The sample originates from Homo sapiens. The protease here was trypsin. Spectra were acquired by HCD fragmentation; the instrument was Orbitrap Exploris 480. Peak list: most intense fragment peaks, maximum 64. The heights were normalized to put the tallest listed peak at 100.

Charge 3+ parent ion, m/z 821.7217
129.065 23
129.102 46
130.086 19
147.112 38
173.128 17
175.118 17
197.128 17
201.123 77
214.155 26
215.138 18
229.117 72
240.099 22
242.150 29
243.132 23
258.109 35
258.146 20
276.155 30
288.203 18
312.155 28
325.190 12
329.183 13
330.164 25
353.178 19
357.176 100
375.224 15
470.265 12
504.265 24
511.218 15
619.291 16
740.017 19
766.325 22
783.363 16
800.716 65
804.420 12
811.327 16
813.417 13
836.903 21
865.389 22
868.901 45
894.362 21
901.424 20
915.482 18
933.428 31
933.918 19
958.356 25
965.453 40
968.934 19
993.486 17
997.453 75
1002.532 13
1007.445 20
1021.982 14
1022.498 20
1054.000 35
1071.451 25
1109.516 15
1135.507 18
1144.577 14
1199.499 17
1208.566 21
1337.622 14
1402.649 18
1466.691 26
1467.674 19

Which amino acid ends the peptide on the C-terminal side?
It is lysine (K).

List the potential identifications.
VEQLGAEGNVEESQKVM(+15.99)DEVEK - 99%

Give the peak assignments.
internal-GA (129.07), y1-H2O (129.10), y1-NH3 (130.09), y1 (147.11), a2 (201.12), internal-QL-CO (214.16), b2 (229.12), internal-EQ-H2O (240.10), internal-QL (242.15), internal-EQ (258.11), y2-H2O (258.15), y2 (276.16), a3 (329.18), b3 (357.18), y3 (375.22), b4 (470.27), y4 (504.27), y5 (619.29), y6 (766.33), y13^2+ (783.36), y15-CH4SO^2+ (836.90), y7 (865.39), y15^2+ (868.90), y16-CH4SO^2+ (901.42), y16^2+ (933.43), y18-CH4SO^2+ (965.45), y17^2+ (968.93), y8 (993.49), y18^2+ (997.45), y19^2+ (1054.00), b11-NH3 (1109.52), y10-CH4SO (1144.58), y10 (1208.57), y11 (1337.62)

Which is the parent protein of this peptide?
Putative RNA-binding protein Luc7-like 2 (LUC7L2, Q9Y383), residues 140 to 161.

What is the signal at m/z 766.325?
You are looking at y6 at m/z 766.325, which corresponds to the last 6 residues (MDEVEK), charge 1+.